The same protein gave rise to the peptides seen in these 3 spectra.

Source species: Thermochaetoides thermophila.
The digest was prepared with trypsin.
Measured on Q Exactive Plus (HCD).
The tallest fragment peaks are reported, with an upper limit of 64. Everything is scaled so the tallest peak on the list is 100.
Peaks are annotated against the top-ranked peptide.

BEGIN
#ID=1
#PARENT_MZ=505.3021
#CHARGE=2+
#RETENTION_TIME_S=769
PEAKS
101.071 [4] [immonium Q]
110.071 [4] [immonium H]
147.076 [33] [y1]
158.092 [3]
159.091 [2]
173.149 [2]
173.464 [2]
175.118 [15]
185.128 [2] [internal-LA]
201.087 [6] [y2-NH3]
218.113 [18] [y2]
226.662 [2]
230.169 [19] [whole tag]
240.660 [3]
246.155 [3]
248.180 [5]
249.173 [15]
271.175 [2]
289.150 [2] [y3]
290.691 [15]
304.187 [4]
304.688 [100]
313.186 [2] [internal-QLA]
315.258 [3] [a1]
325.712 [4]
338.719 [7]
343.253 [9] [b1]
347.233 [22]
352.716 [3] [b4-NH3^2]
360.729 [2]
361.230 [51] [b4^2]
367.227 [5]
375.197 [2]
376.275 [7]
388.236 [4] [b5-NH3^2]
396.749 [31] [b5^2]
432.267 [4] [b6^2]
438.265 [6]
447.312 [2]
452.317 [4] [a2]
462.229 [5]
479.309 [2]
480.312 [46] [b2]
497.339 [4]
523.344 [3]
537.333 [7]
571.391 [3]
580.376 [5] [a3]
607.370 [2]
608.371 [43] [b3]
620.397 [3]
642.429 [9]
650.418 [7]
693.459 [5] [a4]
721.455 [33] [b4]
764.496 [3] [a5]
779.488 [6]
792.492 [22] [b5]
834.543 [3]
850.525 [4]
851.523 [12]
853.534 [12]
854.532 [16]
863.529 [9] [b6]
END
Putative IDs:
* (+229.16)-LHQLAAQ - 98%
Likely interfering peptide: (+229.16)-HAVLALR (2+), giving 175.12 (y1), 438.27 (b2), 537.33 (b3), 571.39 (y5), 642.43 (y6), 650.42 (b4), 834.54 (b6)

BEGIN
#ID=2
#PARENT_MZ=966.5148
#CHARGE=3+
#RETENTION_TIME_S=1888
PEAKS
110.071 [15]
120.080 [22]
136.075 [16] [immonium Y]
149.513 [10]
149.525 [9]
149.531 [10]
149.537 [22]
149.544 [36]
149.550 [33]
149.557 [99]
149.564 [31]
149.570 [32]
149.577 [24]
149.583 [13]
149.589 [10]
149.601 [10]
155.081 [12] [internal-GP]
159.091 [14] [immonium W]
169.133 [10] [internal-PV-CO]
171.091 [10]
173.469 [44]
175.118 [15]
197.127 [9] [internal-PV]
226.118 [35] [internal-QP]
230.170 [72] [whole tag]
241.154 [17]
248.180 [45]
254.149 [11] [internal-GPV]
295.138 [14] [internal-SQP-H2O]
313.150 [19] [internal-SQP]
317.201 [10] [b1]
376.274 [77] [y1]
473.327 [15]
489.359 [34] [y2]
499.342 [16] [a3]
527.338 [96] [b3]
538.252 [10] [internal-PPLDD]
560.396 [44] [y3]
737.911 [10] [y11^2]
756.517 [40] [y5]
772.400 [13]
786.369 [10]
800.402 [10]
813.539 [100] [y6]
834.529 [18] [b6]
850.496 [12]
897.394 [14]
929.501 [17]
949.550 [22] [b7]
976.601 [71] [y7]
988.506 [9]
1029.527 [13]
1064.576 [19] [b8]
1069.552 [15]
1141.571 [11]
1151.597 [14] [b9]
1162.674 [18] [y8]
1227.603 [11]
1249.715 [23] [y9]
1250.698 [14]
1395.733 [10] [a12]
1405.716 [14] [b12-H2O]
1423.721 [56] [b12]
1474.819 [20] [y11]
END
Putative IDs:
* (+229.16)-SPLPPLDDSGSQPQSWYGPVALK(+229.16) - 99%

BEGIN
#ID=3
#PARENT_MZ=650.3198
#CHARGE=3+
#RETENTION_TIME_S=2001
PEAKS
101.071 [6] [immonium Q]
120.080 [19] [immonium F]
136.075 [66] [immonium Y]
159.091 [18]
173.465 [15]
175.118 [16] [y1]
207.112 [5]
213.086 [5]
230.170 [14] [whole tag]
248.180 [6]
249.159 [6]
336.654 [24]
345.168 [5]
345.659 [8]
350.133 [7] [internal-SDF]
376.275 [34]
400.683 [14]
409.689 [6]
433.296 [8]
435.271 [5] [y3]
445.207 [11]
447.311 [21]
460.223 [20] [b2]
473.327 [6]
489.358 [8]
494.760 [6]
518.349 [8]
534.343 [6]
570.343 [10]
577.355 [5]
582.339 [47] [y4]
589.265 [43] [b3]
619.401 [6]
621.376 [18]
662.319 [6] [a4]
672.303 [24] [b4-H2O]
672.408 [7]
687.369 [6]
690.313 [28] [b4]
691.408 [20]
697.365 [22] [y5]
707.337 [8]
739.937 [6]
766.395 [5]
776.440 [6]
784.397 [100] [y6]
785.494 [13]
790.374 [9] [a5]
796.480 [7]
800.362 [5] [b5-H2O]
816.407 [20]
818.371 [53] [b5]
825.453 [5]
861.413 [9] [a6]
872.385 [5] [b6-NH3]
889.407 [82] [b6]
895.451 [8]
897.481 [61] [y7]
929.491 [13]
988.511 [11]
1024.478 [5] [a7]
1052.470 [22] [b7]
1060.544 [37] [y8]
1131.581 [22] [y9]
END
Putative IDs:
* (+229.16)-DDETQAYLSDFFIR - 99%

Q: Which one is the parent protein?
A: Importin N-terminal domain-containing protein (CTHT_0036850, G0S7M4, Chaetomium thermophilum).

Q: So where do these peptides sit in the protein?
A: SPLPPLDDSGSQPQSWYGPVALK (236-258), DDETQAYLSDFFIR (984-997), LHQLAAQ (1021-1027).

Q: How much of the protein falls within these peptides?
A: Coverage 4% (44/1027 residues).